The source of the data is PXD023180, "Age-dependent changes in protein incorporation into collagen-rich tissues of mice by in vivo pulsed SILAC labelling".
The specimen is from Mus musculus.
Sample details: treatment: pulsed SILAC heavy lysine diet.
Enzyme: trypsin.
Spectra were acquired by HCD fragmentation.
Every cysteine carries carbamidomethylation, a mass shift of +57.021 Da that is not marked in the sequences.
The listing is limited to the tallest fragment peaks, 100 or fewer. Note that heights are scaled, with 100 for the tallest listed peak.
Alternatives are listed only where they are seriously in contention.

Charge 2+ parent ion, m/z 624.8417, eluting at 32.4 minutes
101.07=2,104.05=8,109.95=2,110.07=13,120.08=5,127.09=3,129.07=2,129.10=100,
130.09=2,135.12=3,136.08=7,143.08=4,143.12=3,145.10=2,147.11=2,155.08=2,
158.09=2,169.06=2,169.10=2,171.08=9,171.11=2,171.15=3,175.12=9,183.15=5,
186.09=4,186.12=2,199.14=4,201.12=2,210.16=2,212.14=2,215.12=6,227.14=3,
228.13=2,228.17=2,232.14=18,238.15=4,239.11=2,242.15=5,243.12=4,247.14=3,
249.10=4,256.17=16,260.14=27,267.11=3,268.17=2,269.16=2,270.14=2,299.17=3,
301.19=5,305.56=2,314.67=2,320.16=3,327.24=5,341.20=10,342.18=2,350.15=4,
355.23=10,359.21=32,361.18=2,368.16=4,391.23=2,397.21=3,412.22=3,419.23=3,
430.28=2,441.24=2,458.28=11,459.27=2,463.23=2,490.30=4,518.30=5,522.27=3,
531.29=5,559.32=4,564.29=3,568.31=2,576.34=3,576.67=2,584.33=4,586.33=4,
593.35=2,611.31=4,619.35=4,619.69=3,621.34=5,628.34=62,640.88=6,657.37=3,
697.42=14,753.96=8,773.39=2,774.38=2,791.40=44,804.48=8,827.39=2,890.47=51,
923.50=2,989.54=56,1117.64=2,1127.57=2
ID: MKVVYPAVEGR (secure)
Calculated mass: 1247.6696 Da | Precursor mass error: -0.6 ppm | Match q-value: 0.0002 | Species: Mus musculus | Measured neutral mass: 1247.669 Da | Order not shown by the fragments: A7-V8
Fragment matches:
- Imm-M, 104.05
- Imm-Y, 136.08
- int. AV-CO, 143.12
- y1-NH3, 158.09
- int. PA, 169.10
- int. AV, 171.11
- int. VV-CO, 171.15
- y1, 175.12
- int. VV, 199.14
- int. KV, 228.17
- y2, 232.14
- b2-NH3, 243.12
- b2, 260.14
- int. PAV, 268.17
- y6(2+), 314.67
- int. KVV, 327.24
- b3-H2O, 341.20
- b3-NH3, 342.18
- b3, 359.21
- y3, 361.18
- int. PAVE, 397.21
- a4, 430.28
- b4, 458.28
- int. KVVY, 490.30
- y5, 531.29
- y10(2+), 559.32
- a5, 593.35
- y6-NH3, 611.31
- b5, 621.34
- y6, 628.34
- y7-H2O, 773.39
- y7-NH3, 774.38
- y7, 791.40
- y8, 890.47
- y9, 989.54
- y10, 1117.64